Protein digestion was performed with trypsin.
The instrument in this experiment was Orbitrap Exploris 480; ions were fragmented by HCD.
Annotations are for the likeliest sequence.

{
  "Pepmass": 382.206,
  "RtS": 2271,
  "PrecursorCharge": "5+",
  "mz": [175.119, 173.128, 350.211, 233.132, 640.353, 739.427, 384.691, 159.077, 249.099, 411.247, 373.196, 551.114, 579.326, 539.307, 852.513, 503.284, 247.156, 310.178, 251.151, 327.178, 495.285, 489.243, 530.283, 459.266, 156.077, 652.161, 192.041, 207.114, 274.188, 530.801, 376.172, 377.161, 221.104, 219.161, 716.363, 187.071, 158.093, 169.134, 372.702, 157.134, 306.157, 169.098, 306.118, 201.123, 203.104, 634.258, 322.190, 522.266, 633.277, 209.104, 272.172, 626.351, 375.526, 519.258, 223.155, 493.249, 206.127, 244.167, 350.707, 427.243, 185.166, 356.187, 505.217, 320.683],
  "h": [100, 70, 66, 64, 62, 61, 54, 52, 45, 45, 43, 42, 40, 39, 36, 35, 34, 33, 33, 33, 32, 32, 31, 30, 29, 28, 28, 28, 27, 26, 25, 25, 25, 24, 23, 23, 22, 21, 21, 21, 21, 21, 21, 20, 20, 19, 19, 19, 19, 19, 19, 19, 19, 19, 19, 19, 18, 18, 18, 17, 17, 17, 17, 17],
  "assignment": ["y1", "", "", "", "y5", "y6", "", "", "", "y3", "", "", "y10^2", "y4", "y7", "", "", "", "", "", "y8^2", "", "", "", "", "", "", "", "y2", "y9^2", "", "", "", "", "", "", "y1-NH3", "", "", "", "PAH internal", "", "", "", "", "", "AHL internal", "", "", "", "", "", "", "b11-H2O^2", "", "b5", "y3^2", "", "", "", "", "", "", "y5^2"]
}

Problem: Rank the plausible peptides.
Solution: VQHGAAGEPAHLVTQHVR
Match probability: 99%

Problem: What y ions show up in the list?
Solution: y1, y2, y3, y4, y5, y6, y7, y8, y9 and y10.